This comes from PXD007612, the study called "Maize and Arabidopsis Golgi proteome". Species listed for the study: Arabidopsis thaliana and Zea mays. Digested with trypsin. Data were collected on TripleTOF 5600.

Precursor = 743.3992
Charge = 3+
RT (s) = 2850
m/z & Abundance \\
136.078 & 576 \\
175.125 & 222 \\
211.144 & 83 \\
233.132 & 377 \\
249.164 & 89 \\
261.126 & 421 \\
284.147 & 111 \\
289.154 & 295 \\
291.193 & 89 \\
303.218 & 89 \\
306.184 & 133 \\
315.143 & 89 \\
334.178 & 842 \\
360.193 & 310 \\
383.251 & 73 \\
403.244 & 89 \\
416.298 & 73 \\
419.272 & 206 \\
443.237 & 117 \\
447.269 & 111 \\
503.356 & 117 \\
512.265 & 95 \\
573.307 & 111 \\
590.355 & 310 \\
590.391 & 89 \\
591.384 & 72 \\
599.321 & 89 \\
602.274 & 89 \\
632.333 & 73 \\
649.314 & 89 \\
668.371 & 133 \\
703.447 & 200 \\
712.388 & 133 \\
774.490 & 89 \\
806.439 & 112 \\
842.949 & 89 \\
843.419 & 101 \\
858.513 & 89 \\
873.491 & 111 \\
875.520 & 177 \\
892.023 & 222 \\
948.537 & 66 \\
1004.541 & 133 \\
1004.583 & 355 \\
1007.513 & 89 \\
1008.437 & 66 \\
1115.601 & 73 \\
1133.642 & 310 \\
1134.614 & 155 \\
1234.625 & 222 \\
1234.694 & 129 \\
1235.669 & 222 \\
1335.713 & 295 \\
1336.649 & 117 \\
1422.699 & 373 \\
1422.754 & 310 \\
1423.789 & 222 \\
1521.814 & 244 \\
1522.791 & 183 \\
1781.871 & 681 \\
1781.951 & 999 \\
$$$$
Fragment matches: 136.078 (imm. Y); 175.125 (y1); 211.144 (int(LP)); 233.132 (int(PY-CO)); 261.126 (int(PY)); 303.218 (y2); 306.184 (a3); 334.178 (b3); 360.193 (int(PYV)); 416.298 (y3); 419.272 (a4); 447.269 (b4); 590.355 (y5); 668.371 (y12++); 703.447 (y6); 774.490 (y7); 806.439 (b7); 842.949 (y15++); 858.513 (y8-NH3); 875.520 (y8); 1004.583 (y9); 1115.601 (y10-H2O); 1133.642 (y10); 1234.694 (y11); 1335.713 (y12); 1422.754 (y13); 1521.814 (y14); 1781.951 (y16)
First choice: LGYLPYVSTTEETAISSLKR (prob. 99%)
PTMs: none
Chemical formula: C100H162N24O33
Mass error: +1.0 ppm
Cleavages seen: 16 of 19
Measured neutral mass: 2227.176 Da